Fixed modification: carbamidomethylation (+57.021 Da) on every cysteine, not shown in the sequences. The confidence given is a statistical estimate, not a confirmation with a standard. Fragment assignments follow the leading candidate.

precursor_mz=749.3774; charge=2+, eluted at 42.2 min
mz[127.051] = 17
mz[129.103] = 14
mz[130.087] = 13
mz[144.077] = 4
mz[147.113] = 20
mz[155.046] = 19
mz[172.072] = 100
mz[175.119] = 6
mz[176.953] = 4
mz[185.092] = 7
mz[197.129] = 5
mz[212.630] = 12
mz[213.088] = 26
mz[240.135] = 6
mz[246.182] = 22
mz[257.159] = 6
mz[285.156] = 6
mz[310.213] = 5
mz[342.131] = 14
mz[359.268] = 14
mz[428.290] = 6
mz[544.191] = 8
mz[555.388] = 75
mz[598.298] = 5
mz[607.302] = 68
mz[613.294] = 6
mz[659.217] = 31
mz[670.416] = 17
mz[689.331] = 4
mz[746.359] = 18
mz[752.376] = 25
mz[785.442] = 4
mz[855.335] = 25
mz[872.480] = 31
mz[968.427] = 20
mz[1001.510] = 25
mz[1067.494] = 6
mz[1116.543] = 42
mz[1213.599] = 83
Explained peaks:
  129.10 y1-H2O
  130.09 y1-NH3
  144.08 a2
  147.11 y1
  155.05 b2-NH3
  172.07 b2
  185.09 PD-CO internal
  197.13 PV internal
  213.09 PD internal
  246.18 y2
  257.16 a3
  285.16 b3
  310.21 PVI internal
  342.13 PDE internal
  359.27 y3
  544.19 PDESD internal
  555.39 y5
  598.30 y11-H2O²⁺
  607.30 y11²⁺
  659.22 PDESDD internal
  670.42 y6
  785.44 y7
  872.48 y8
  1001.51 y9
  1116.54 y10
  1213.60 y11
First choice: GNLPDESDDPVIVK - 0.99
Molecular formula: C64H104N16O25
Calculated monoisotopic mass: 1496.7359 Da
Error: +2.9 ppm
Share of listed intensity explained: 81%
Cleavages seen: 11 of 13
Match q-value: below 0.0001
Protein: AcrB/AcrD/AcrF multidrug efflux protein (BruAb1_1094, Q57D49)
Position in protein: 117-130
Neutral mass: 1496.740 Da
Residues the ladder does not order: G1-N2, P10-V11

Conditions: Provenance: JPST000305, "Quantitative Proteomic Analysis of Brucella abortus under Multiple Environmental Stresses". Sampled organism(s): Brucella abortus. Conditions of this sample: strain: 104-M; material: cells. The protease used was trypsin. Instrument of acquisition: Q Exactive.